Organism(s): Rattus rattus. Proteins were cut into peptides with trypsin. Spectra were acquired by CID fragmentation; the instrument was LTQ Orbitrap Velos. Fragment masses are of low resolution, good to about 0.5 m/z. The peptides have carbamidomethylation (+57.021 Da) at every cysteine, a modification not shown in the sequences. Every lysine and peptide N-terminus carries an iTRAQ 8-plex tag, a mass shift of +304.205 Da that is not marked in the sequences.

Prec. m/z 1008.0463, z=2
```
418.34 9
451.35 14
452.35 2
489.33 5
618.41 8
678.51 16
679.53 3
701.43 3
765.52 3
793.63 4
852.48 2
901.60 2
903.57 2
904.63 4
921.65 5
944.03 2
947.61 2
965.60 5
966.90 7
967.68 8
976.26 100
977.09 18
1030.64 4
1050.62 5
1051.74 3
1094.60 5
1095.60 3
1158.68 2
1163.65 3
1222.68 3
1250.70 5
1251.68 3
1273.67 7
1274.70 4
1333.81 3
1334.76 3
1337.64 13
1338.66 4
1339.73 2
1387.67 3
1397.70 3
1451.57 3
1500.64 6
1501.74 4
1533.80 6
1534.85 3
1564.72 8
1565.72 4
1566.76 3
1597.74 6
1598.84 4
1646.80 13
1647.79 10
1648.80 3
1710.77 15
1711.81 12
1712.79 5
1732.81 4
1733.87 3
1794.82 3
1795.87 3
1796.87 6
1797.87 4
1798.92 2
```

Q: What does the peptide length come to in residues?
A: It contains 12 residues.

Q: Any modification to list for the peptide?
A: Yes, the peptide has oxidation on M4.

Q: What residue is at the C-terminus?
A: K = lysine.

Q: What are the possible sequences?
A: LAEM[+15.9949]SLEQDNIK (prob. 99%)

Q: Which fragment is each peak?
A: y1 = 451.35 | y3 = 678.51 | y4 = 793.63 | y5 = 921.65 | y6 = 1050.62 | y7 = 1163.65 | y8 = 1250.70 | y9 = 1397.70 | y11 = 1597.74 | b1 = 418.34 | b2 = 489.33 | b3 = 618.41 | b4 = 765.52 | b5 = 852.48 | b6 = 965.60 | b7 = 1094.60 | b8 = 1222.68 | b9 = 1337.64 | b11 = 1564.72 | y5-H2O = 903.57 | y5-NH3 = 904.63 | b6-H2O = 947.61 | y1 13C = 452.35 | y3 13C = 679.53 | y6 13C = 1051.74 | b7 13C = 1095.60 | y8 13C = 1251.68 | b9 13C = 1338.66 | b11 13C = 1565.72 | y11 13C = 1598.84

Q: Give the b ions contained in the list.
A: b1, b2, b3, b4, b5, b6, b7, b8, b9 and b11.

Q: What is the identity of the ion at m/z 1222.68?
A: m/z 1222.68 = b8; the first 8 residues (LAEMSLEQ), charge 1+.

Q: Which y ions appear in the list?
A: y1, y3, y4, y5, y6, y7, y8, y9 and y11.